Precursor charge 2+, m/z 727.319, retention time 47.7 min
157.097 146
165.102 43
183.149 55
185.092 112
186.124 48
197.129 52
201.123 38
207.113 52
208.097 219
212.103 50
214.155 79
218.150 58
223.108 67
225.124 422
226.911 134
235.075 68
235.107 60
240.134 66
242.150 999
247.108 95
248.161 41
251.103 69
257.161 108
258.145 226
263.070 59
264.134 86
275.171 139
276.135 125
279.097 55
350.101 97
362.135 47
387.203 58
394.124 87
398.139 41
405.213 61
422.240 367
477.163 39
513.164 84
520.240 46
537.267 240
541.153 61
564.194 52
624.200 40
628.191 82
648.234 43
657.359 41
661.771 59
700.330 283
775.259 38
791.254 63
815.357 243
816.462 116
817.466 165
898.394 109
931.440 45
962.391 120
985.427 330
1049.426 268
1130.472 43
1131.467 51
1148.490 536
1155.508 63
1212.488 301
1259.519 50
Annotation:
- y2, 275.171
- y3, 422.240
- y4, 537.267
- y5, 700.330
- y6, 815.357
- y7, 962.391
- y8, 1049.426
- y9, 1212.488
- b2, 242.150
- b3, 405.213
- y2-H2O, 257.161
- y2-NH3, 258.145
- y4-NH3, 520.240
- y7-CH4SO, 898.394
- y8-CH4SO, 985.427
- y9-CH4SO, 1148.490
- y10-H2O^2, 661.771
- b2-NH3, 225.124
- b3-H2O, 387.203
- a2, 214.155
- YS-CO internal, 223.108
- SM(+15.99) internal, 235.075
- YS internal, 251.103
- M(+15.99)D internal, 263.070
- FQ internal, 276.135
- DY internal, 279.097
- SM(+15.99)D internal, 350.101
- DYD internal, 394.124
- YSM(+15.99) internal, 398.139
- YSM(+15.99)D internal, 513.164
Sequences that fit:
1) LQYSM(+15.99)DYDFQK, 99%
PTMs: oxidation on M5 | Chemical formula: C65H92N14O22S | Cleavages seen: 8 of 10 | Precursor neutral mass: 1452.623 Da | Order not shown by the fragments: L1-Q2, Q10-K11

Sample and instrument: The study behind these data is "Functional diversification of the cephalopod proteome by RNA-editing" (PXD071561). The sample comes from Doryteuthis pealeii. Cleavage enzyme: trypsin. Mass spectrometer Orbitrap Exploris 480, fragmentation HCD.